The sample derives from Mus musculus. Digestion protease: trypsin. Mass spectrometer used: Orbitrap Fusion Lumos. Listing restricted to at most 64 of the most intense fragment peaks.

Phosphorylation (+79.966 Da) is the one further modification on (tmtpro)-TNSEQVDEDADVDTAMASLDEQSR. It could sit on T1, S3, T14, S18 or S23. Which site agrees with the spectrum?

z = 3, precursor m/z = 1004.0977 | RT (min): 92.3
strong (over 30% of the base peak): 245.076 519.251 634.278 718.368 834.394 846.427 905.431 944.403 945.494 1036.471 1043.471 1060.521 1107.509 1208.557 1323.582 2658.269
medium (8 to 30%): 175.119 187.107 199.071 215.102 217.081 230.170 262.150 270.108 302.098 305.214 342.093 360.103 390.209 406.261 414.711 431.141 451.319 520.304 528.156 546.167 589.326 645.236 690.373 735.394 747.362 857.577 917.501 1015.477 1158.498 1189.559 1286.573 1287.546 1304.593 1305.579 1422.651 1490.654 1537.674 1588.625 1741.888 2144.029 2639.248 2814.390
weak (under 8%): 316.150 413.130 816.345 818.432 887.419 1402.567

The position is S3, as in (tmtpro)-TNS(ph)EQVDEDADVDTAMASLDEQSR. Modification at S3 explains b1 at 406.261 and b2 at 520.304; modification at T1 does not. Ion evidence (b5 at 944.403, b6 at 1043.471 and y12 at 1323.582) fits S3, not T14. A modification at S3 accounts for y7 at 834.394, y8 at 905.431 and y9 at 1036.471, whereas one at S18 does not.

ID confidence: 99%
Labelled peaks: y1 = 175.119 | int(VD-CO) = 187.107 | int(DT-H2O) = 199.071 | int(VD) = 215.102 | int(DT) = 217.081 | int(DE) = 245.076 | y2 = 262.150 | int(DAD) = 302.098 | cleaved tag = 305.214 | int(VDT) = 316.150 | int(DED-H2O) = 342.093 | int(DED) = 360.103 | y3 = 390.209 | b1 = 406.261 | int(DEDA) = 431.141 | y4 = 519.251 | b2 = 520.304 | b3-H3PO4 = 589.326 | y5 = 634.278 | b4-H3PO4 = 718.368 | y6 = 747.362 | b4 = 816.345 | y7 = 834.394 | b5-H3PO4 = 846.427 | y8-H2O = 887.419 | y8 = 905.431 | b5 = 944.403 | b6-H3PO4 = 945.494 | a6 = 1015.477 | y9 = 1036.471 | b6 = 1043.471 | b7-H3PO4 = 1060.521 | y10 = 1107.509 | b7 = 1158.498 | b8-H3PO4 = 1189.559 | y11 = 1208.557 | b8 = 1287.546 | b9-H3PO4 = 1304.593 | y12-H2O = 1305.579 | y12 = 1323.582 | b9 = 1402.567 | y13 = 1422.651 | b11-H3PO4 = 1490.654 | y14 = 1537.674 | b11 = 1588.625